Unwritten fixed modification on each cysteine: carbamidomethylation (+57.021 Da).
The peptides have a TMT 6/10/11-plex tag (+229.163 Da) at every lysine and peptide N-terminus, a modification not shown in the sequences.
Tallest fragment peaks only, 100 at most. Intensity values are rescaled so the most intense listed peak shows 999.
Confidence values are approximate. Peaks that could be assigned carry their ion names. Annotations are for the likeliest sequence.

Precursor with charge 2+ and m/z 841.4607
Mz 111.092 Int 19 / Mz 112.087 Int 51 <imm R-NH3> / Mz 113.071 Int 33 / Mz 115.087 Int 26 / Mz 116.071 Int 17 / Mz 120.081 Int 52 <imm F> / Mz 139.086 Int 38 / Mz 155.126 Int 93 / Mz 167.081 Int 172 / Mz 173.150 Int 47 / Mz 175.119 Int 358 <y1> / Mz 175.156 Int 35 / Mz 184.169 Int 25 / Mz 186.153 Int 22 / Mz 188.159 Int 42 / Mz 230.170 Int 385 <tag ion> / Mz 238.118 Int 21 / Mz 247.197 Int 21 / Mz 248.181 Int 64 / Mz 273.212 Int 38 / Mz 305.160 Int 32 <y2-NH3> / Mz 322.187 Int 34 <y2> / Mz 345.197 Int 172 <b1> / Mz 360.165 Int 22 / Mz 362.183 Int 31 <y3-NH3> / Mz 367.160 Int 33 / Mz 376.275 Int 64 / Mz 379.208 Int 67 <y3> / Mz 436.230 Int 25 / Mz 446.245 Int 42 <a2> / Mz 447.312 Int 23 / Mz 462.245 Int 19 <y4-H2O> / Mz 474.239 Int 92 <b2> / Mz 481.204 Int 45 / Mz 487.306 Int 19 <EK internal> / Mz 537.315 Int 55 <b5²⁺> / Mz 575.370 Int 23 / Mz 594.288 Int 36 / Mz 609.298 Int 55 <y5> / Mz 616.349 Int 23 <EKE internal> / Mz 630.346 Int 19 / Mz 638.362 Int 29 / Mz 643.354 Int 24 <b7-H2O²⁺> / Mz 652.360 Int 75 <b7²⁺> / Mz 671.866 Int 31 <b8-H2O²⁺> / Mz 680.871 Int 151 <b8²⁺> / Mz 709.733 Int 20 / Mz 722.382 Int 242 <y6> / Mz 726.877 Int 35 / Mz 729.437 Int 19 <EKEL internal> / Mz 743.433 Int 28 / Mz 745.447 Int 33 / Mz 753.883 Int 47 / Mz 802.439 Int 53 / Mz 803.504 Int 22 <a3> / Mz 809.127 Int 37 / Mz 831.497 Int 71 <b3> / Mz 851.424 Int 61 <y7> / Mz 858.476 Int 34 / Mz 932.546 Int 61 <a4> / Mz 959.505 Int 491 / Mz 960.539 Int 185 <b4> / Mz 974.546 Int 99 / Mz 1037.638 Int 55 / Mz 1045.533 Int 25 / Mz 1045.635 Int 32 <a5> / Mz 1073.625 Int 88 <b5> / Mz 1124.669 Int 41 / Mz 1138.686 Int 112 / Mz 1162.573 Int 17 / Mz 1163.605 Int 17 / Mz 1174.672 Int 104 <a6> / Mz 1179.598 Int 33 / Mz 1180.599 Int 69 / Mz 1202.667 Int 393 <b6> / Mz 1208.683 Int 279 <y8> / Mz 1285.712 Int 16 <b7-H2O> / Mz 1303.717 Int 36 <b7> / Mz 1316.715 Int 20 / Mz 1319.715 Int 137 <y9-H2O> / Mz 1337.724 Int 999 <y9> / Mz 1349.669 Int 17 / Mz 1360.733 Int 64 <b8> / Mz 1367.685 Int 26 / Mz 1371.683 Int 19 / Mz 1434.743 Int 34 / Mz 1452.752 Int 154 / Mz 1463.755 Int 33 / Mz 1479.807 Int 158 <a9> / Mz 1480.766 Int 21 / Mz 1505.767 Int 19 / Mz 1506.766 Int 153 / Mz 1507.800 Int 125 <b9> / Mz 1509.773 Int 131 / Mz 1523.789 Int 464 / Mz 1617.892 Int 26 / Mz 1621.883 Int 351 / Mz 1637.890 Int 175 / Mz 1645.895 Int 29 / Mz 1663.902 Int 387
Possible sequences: {"DEKELETGFR": "99%"}
Mods: only the fixed ones; Formula: C68[13C]8H122N16[15N]2O24; Theoretical neutral mass: 1680.9088 Da; Error: -1.2 ppm; Intensity explained: 53%; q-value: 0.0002; Observed mass: 1680.907 Da; Residues the ladder does not order: none

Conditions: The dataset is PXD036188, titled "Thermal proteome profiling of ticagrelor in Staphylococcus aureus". The biological source of the sample is Staphylococcus aureus. The protein sample was treated with trypsin for digestion. The peptides were measured on Q Exactive.